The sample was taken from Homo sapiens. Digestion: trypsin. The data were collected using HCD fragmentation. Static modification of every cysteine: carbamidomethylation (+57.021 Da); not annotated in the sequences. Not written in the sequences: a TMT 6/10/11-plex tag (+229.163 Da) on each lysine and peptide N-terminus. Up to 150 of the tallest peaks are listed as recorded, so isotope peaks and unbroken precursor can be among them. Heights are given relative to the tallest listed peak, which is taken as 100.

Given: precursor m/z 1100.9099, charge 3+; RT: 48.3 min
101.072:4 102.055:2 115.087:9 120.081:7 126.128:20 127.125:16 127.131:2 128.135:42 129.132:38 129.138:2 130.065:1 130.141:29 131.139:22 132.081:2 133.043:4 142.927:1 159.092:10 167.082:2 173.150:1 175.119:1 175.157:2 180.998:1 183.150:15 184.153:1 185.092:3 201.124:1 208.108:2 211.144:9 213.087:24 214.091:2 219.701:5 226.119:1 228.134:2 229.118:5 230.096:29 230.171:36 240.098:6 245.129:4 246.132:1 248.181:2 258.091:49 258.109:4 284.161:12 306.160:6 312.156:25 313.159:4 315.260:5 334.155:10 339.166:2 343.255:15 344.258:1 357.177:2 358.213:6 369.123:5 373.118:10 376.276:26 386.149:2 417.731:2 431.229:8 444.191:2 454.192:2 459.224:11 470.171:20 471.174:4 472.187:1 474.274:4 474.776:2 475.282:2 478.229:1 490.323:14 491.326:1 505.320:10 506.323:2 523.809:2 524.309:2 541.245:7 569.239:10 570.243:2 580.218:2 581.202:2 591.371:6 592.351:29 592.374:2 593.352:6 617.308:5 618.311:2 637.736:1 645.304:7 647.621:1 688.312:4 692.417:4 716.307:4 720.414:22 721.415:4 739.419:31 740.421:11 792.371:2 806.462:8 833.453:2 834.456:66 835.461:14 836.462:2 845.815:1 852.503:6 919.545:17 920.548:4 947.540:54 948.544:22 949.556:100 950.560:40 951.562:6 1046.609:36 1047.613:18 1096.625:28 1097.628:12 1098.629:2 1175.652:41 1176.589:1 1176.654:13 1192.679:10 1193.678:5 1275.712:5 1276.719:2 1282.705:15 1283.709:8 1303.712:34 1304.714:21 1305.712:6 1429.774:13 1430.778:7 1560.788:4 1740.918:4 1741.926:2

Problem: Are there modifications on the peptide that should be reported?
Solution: None to report.

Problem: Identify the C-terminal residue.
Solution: Lysine (K).

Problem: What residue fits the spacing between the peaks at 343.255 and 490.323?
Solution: The difference is 147.068, which corresponds to phenylalanine (F), residue mass 147.068.

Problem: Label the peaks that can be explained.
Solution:
376.276  y1
505.320  y2
592.351  y3
739.419  y4
852.503  y5
949.556  y6
1096.625  y7
1282.705  y8
1429.774  y9
1740.918  y12
343.255  b1
490.323  b2
591.371  b3
720.414  b4
834.456  b5
947.540  b6
1046.609  b7
1175.652  b8
1303.712  b9
1560.788  b11
315.260  a1
692.417  a4
806.462  a5
919.545  a6
1275.712  a9
183.150  int(PI-CO)
185.092  int(PD-CO)
201.124  int(VE-CO)
211.144  int(PI)
213.087  int(PD)
226.119  int(QP)
228.134  int(NI)
229.118  int(VE)
230.096  int(PC-CO)
240.098  int(EQ-H2O)
245.129  int(FP)
258.091  int(PC)
258.109  int(EQ)
306.160  int(FW-CO)
312.156  int(PDV)
334.155  int(FW)
339.166  int(ENI-H2O)
357.177  int(ENI)
358.213  int(FPI)
373.118  int(CPD)
386.149  int(QPC)
459.224  int(PDVF)
470.171  int(PCPD)
472.187  int(CPDV)
569.239  int(PCPDV)
645.304  int(PDVFW)
716.307  int(PCPDVF)
792.371  int(PDVFWF)
101.072  imm Q
102.055  imm E
120.081  imm F
133.043  imm C(cam)
159.092  imm W
230.171  cleaved tag
126.128  tag reporter
127.125  tag reporter
127.131  tag reporter
128.135  tag reporter
129.132  tag reporter
129.138  tag reporter
130.141  tag reporter
131.139  tag reporter
184.153  int(PI-CO) isotope
214.091  int(PD) isotope
246.132  int(FP) isotope
313.159  int(PDV) isotope
344.258  b1 isotope
471.174  int(PCPD) isotope
491.326  b2 isotope
506.323  y2 isotope
570.243  int(PCPDV) isotope
592.374  b3 isotope
593.352  y3 isotope
721.415  b4 isotope
740.421  y4 isotope
835.461  b5 isotope
836.462  b5 2nd isotope
920.548  a6 isotope
948.544  b6 isotope
950.560  y6 isotope
951.562  y6 2nd isotope
1047.613  b7 isotope
1097.628  y7 isotope
1098.629  y7 2nd isotope
1176.654  b8 isotope
1276.719  a9 isotope
1283.709  y8 isotope
1304.714  b9 isotope
1305.712  b9 2nd isotope
1430.778  y9 isotope
1741.926  y12 isotope

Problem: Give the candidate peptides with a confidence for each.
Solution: {"IFTENIVEQPCPDVFWFPIFSEK": "99%"}

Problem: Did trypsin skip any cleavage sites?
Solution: Missed sites: 0.

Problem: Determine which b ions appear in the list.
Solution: b1, b2, b3, b4, b5, b6, b7, b8, b9 and b11.